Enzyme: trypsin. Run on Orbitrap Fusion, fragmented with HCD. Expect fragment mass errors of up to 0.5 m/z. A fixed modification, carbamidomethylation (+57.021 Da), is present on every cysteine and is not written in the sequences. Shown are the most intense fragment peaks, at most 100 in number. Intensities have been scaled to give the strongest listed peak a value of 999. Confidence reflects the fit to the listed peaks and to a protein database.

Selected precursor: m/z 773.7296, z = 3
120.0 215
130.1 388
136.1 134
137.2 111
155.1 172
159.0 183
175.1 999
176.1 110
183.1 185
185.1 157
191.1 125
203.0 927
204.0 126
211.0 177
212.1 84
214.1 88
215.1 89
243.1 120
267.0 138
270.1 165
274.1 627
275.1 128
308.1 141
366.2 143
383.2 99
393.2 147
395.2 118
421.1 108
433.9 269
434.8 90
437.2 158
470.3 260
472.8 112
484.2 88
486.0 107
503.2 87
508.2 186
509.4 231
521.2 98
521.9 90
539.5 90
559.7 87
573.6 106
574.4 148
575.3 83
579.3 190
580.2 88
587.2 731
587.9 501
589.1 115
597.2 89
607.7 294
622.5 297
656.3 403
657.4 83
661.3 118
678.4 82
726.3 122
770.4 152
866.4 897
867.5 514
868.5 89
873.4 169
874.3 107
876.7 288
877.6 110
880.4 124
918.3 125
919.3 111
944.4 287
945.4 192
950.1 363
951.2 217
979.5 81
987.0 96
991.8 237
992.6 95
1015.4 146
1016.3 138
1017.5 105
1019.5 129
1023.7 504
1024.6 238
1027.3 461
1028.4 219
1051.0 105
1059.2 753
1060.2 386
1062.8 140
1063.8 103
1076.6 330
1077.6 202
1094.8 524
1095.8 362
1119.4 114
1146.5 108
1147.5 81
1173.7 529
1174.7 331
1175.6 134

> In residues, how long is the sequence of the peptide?
20 residues in total.

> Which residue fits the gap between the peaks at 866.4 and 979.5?
The spacing of 113.1 matches leucine or isoleucine (L/I), whose residue mass is 113.1.

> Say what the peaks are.
  120.0 imm F
  155.1 y1
  159.0 imm W
  175.1 a2
  203.0 b2
  270.1 y2
  274.1 b3
  366.2 y3-NH3
  383.2 y3
  393.2 a4
  421.1 b4
  433.9 y7++
  470.3 y4
  509.4 b9++
  587.2 y10++
  622.5 b11++
  656.3 y5
  657.4 y5 M+1
  866.4 y7
  867.5 y7 M+1
  876.7 y15++
  880.4 b8
  950.1 y16++
  979.5 y8
  1023.7 y17++
  1059.2 y18++
  1076.6 y9
  1077.6 y9 M+1
  1094.8 y19++
  1146.5 b10
  1147.5 b10 M+1
  1173.7 y10
  1174.7 y10 M+1

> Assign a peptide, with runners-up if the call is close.
MAAFM(ox)ALQHEPPLPIWSLDK(+8)
Assignment confidence: very strong

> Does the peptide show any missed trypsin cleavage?
Count: 0.

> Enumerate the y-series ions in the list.
y1, y2, y3, y4, y5, y7, y8, y9, y10, y15, y16, y17, y18 and y19.

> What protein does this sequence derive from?
3-isopropylmalate dehydrogenase (LEU2, P04173), residues 173 to 192.